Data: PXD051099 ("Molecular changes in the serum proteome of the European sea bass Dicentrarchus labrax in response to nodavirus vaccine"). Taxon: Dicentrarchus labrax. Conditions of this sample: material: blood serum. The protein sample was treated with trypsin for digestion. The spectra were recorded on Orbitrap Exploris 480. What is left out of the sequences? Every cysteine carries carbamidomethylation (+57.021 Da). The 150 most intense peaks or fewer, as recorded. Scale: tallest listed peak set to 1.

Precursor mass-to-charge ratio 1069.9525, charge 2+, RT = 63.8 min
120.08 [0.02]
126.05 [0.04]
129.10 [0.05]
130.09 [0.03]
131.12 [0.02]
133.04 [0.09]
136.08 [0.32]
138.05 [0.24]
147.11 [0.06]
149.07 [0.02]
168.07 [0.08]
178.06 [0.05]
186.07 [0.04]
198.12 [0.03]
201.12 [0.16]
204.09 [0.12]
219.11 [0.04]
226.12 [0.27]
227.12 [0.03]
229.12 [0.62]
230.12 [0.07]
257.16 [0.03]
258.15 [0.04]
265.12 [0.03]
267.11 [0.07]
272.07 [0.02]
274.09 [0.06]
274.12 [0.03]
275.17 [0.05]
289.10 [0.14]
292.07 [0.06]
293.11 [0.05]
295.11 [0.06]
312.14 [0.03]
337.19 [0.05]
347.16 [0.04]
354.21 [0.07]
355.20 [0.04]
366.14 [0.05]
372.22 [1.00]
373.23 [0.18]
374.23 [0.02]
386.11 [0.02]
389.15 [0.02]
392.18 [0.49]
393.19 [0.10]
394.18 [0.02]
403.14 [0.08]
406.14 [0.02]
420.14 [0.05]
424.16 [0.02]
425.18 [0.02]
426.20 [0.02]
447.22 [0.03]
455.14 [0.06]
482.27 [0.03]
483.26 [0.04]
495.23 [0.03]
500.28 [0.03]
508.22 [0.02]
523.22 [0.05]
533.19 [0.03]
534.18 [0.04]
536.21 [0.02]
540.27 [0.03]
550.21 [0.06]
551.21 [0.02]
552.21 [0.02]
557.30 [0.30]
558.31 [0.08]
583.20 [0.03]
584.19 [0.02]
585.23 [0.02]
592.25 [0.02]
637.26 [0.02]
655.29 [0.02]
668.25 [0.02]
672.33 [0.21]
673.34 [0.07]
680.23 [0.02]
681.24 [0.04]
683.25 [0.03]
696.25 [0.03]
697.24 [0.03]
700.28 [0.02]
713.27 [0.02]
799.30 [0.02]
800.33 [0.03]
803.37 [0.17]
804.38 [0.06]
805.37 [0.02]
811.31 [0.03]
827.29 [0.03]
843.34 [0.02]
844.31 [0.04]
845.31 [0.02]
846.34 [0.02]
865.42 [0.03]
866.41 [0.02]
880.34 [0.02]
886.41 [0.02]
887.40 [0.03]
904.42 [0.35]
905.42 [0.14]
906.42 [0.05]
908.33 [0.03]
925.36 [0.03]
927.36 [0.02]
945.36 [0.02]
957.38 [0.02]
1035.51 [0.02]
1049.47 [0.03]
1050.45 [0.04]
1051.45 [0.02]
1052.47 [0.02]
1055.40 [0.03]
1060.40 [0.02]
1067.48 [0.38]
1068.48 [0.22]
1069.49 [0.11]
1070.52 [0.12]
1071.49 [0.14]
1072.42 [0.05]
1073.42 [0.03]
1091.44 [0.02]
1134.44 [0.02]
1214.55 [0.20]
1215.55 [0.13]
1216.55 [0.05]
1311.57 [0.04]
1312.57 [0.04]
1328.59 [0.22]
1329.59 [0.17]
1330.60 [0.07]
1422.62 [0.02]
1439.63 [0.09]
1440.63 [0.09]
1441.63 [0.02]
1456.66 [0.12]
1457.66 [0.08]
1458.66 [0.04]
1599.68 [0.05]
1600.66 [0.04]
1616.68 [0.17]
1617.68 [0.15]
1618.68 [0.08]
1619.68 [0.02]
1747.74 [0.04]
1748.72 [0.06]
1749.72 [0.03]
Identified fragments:
147.11,y1
275.17,y2
372.22,y3
500.28,y4
557.30,y5
672.33,y6
803.37,y7
904.42,y8
1067.48,y9
1214.55,y10
1328.59,y11
1456.66,y12
1616.68,y13
229.12,b2
392.18,b3
523.22,b4
683.25,b5
811.31,b6
925.36,b7
1072.42,b8
129.10,y1-H2O
130.09,y1-NH3
257.16,y2-H2O
258.15,y2-NH3
354.21,y3-H2O
355.20,y3-NH3
482.27,y4-H2O
483.26,y4-NH3
886.41,y8-H2O
1049.47,y9-H2O
1050.45,y9-NH3
1311.57,y11-NH3
1439.63,y12-NH3
800.33,y13-NH3++
908.33,b7-NH3
1055.40,b8-NH3
201.12,a2
495.23,a4
198.12,QP-CO internal
226.12,QP internal
265.12,YT internal
267.11,YM-CO internal
289.10,CQ internal
293.11,EY internal
295.11,YM internal
403.14,CQN internal
406.14,EYM-H2O internal
420.14,MCQ internal
424.16,EYM internal
425.18,NFY internal
455.14,YMC internal
534.18,MCQN internal
550.21,CQNF internal
583.20,YMCQ internal
120.08,Imm-F
133.04,Imm-C(cam)
136.08,Imm-Y
227.12,QP internal isotope
230.12,b2 isotope
373.23,y3 isotope
374.23,y3 2nd isotope
393.19,b3 isotope
551.21,CQNF internal isotope
558.31,y5 isotope
673.34,y6 isotope
804.38,y7 isotope
805.37,y7 2nd isotope
905.42,y8 isotope
906.42,y8 2nd isotope
1051.45,y9-NH3 isotope
1068.48,y9 isotope
1069.49,y9 2nd isotope
1073.42,b8 isotope
1215.55,y10 isotope
1216.55,y10 2nd isotope
1329.59,y11 isotope
1330.60,y11 2nd isotope
1440.63,y12-NH3 isotope
1441.63,y12-NH3 2nd isotope
1457.66,y12 isotope
1458.66,y12 2nd isotope
1617.68,y13 isotope
1618.68,y13 2nd isotope
1619.68,y13 3rd isotope
Likeliest peptide: VEYMCQNFYTMDGQPQK (prob. 0.99)
Modifications: only the fixed ones; Calculated mass: 2137.8907 Da; Bonds covered: 15 of 16; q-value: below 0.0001; From protein: Sushi domain-containing protein (A0A8C4NNZ1); Location: 1035-1051; Order not shown by the fragments: V1-E2